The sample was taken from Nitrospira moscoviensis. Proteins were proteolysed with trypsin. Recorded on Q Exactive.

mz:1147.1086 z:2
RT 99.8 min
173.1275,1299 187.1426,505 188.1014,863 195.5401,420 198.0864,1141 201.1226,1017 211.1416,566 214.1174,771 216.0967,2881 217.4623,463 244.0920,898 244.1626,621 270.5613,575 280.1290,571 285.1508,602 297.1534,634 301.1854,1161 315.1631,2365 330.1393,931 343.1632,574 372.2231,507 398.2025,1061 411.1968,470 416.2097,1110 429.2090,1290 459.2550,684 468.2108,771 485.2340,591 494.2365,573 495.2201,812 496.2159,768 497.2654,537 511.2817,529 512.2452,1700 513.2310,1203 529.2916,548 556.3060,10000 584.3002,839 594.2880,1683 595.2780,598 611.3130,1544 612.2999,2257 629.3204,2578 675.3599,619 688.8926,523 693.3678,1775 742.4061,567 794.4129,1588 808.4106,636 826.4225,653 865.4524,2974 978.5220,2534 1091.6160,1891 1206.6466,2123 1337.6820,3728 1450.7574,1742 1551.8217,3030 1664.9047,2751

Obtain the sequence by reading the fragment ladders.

With m/z 1147.1086 and charge 2+, the precursor has a neutral mass of 2292.203 Da.

Reading the y ions from the C-terminus, with water plus a proton (19.018) as the start:
y2 244.1626: +225.1448 = maybe K + P; order not shown
y3 301.1854: +57.0228 = G
y4 372.2231: +71.0377 = A
y5 459.2550: +87.0319 = S
y6 556.3060: +97.0510 = P
y7 693.3678: +137.0618 = H
y8 794.4129: +101.0451 = T
y9 865.4524: +71.0395 = A
y10 978.5220: +113.0696 = L/I
y11 1091.6160: +113.0940 = L/I
y12 1206.6466: +115.0306 = D
y13 1337.6820: +131.0354 = M
y14 1450.7574: +113.0754 = L/I
y15 1551.8217: +101.0643 = T
y16 1664.9047: +113.0830 = L/I
From the final y ion to the full peptide (MH+): 628.31 = a stretch that the mass alone does not identify

b series, reading in from the N-terminus, initial value a proton (1.007):
b2 201.1226: +200.1153 = maybe L/I + S, or T + V; order not shown
b3 315.1631: +114.0405 = N
b4 416.2097: +101.0466 = T
b6 629.3204: +213.1107 = maybe G + R, or N + V; order not shown
b7 742.4061: +113.0857 = L/I

That gives (200.1153 Da)NT(213.1107 Da)LTLMDLLATHPSAG(225.1448 Da); these steps do not settle the rest. I and L are not distinguished.

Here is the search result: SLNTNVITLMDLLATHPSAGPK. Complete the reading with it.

- SL: calculated 200.116, observed 200.1153
- NV: calculated 213.111, observed 213.1107
- PK: calculated 225.148, observed 225.1448
Calculated mass 2292.215 Da; observed 2292.203 Da.

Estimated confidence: 0.99
Explained peaks: 244.1626: y2; 301.1854: y3; 372.2231: y4; 459.2550: y5; 556.3060: y6; 693.3678: y7; 794.4129: y8; 865.4524: y9; 978.5220: y10; 1091.6160: y11; 1206.6466: y12; 1337.6820: y13; 1450.7574: y14; 1551.8217: y15; 1664.9047: y16; 201.1226: b2; 315.1631: b3; 416.2097: b4; 629.3204: b6; 742.4061: b7; 675.3599: y7-18; 297.1534: b3-18; 398.2025: b4-18; 512.2452: b5-18; 513.2310: b5-17; 611.3130: b6-18; 612.2999: b6-17; 826.4225: b8-17; 173.1275: a2; 188.1014: internal NT-28; 198.0864: internal NT-18; 214.1174: internal NV; 216.0967: internal NT; 330.1393: internal NTN; 429.2090: internal NTNV